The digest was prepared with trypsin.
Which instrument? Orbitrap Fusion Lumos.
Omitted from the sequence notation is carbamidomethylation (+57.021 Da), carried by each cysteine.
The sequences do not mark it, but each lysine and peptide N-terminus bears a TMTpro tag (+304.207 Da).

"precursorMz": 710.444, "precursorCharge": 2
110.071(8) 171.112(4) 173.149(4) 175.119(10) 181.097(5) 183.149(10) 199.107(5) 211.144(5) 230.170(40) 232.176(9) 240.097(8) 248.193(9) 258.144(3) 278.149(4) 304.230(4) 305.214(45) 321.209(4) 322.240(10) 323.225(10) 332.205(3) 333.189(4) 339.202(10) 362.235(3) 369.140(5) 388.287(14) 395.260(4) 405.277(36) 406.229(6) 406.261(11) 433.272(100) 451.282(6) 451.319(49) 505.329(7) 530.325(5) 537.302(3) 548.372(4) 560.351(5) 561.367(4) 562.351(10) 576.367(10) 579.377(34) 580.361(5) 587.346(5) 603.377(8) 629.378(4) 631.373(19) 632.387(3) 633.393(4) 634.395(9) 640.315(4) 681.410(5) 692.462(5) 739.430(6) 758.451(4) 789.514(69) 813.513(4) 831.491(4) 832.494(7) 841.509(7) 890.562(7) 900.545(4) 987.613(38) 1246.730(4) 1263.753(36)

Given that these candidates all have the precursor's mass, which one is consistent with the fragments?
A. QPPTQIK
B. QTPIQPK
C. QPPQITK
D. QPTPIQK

Answer: D
Matched b and y ions by option: 6 for A, 7 for B, 5 for C and 11 for D.

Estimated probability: 99%
Peak identities: 171.112 = int PT-CO | 181.097 = int PT-H2O | 183.149 = int PI-CO | 199.107 = int PT | 211.144 = int PI | 305.214 = tag ion | 339.202 = int PIQ | 395.260 = y4^2+ | 405.277 = a1 | 433.272 = b1 | 451.319 = y1 | 530.325 = b2 | 537.302 = int PTPIQ | 561.367 = y2-H2O | 562.351 = y2-NH3 | 579.377 = y2 | 603.377 = a3 | 631.373 = b3 | 692.462 = y3 | 789.514 = y4 | 813.513 = a5 | 841.509 = b5 | 890.562 = y5 | 987.613 = y6